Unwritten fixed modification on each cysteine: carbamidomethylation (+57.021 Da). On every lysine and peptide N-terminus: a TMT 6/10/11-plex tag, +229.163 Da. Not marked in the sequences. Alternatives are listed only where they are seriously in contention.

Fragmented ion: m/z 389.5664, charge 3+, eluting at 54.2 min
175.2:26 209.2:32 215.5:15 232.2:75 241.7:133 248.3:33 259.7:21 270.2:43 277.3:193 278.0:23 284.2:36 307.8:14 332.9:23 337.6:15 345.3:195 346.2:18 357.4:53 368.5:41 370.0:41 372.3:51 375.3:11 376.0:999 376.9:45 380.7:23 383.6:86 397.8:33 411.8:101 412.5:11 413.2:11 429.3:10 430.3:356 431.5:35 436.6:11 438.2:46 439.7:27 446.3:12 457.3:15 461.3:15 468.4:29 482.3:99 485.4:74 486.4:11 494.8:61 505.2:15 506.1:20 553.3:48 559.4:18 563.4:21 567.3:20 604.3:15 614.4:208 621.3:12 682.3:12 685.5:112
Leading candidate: AALEAHLGR
Confidence in the match: 99%
Other contenders: none found
PTMs: only the fixed ones; Elemental formula: C48[13C]4H88N15[15N]O14; Monoisotopic mass: 1165.6770 Da; Mass error: +0.3 ppm; Matched intensity: 38%; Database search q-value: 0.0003; Source protein: WASH complex subunit CCDC53 (PAPYR_6348, A0ABQ8UI49); Taxon: Paratrimastix pyriformis; Neutral mass: 1165.677 Da
Peak labels: 175.2 [y1]; 232.2 [y2]; 241.7 [y4^2]; 277.3 [y5^2]; 345.3 [y3]; 372.3 [b2]; 383.6 [precursor-18^3]; 411.8 [b6^2]; 482.3 [y4]; 485.4 [b3]; 486.4 [b3 isotope]; 553.3 [y5]; 614.4 [b4]; 685.5 [b5]

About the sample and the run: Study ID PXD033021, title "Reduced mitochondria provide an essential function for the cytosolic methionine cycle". Species: Paratrimastix pyriformis. The sample: material: cells; tmt channels: differential centrifugation subcellular fractions (LOPIT). Digest: trypsin. The measurements used Orbitrap Fusion as the mass spectrometer and CID for fragmentation. Fragments were measured at unit resolution, so match them within 0.5 m/z.